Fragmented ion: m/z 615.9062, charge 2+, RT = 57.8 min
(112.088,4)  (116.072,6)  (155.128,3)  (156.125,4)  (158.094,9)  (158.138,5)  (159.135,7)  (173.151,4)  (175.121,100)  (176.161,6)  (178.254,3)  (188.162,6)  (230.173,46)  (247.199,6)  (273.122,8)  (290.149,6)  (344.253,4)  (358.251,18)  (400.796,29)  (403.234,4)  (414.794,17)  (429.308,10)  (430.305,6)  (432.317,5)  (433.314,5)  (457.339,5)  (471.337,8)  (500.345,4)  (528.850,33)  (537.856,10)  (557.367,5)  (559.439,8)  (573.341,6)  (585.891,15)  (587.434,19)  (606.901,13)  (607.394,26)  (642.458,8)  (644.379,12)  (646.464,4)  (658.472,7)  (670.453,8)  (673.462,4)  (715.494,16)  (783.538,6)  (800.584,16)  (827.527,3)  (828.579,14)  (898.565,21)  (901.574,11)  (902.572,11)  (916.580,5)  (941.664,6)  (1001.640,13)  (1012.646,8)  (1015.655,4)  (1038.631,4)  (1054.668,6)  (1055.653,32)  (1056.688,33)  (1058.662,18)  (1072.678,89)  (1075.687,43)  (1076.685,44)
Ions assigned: 112.088 = imm. R-NH3; 158.094 = y1-NH3; 175.121 = y1; 230.173 = tag ion; 273.122 = y2-NH3; 290.149 = y2; 403.234 = y3; 414.794 = b4²⁺; 471.337 = b5²⁺; 528.850 = b6²⁺; 559.439 = a1; 573.341 = y5; 587.434 = b1; 606.901 = parent-H2O²⁺; 607.394 = parent-NH3²⁺; 644.379 = y6; 658.472 = b2; 715.494 = b3; 800.584 = a4; 828.579 = b4; 941.664 = b5; 1056.688 = b6
Peptide: (+229.16)-K(+229.16)AGIIDR
Reliability: confident, 99%
Modified residues: a TMT 6/10/11-plex tag on the N-terminus and a TMT 6/10/11-plex tag on K1
Precursor mass error: +9.5 ppm
Explained intensity: 45%
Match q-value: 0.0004
Protein: Ferredoxin (Dhaf_2795, B8FXA0)
Organism: Desulfitobacterium hafniense

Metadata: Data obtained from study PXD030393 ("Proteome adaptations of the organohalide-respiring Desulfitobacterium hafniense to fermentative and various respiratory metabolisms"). In terms of species, the sample is from Desulfitobacterium hafniense DCB-2. Conditions of this sample: strain: DCB-2; material: cells; extract: OFF-Gel peptide fraction; fraction: 12. Digestion was done with trypsin. The peptide ions were fragmented by HCD; the mass spectrometer was Orbitrap Fusion Lumos.